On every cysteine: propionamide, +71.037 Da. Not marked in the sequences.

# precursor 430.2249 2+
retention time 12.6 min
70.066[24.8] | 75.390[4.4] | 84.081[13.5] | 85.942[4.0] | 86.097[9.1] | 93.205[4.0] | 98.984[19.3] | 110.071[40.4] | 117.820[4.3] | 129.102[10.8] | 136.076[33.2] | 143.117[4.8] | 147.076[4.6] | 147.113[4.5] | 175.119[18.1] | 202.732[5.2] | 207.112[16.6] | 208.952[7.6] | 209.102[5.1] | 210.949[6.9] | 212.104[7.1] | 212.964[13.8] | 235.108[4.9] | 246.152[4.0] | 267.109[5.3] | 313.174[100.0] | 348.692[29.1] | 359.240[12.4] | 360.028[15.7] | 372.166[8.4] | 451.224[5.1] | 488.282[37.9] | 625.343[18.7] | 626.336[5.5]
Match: AYHLEAR
Conf.: 0.85
Next best: none
Mods: none
Molecular formula: C38H58N12O11
Monoisotopic mass: 858.4348 Da
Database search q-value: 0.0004
Precursor neutral mass: 858.435 Da
Order taken from the database: A1-Y2, L4-E5
Ion assignments: [(175.119, "y1 +R"), (246.152, "y2 +A"), (488.282, "y4 +LE"), (625.343, "y5 +H"), (313.174, "y5 2+"), (235.108, "b2 +AY"), (372.166, "b3 +H"), (207.112, "a2"), (86.097, "imm(L/I)"), (110.071, "imm(H)"), (136.076, "imm(Y)")]

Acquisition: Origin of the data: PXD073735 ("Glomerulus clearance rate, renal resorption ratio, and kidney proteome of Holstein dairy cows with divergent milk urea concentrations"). Biological source: Bos taurus. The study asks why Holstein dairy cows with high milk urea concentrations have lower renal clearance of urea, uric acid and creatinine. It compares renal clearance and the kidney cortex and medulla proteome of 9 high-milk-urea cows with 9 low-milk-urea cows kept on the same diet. Conditions of this sample: strain: German Holstein; material: kidney cortex and medulla; medium: total mixed ration, 15% crude protein. Digestion enzyme: trypsin. Recorded on Q Exactive HF.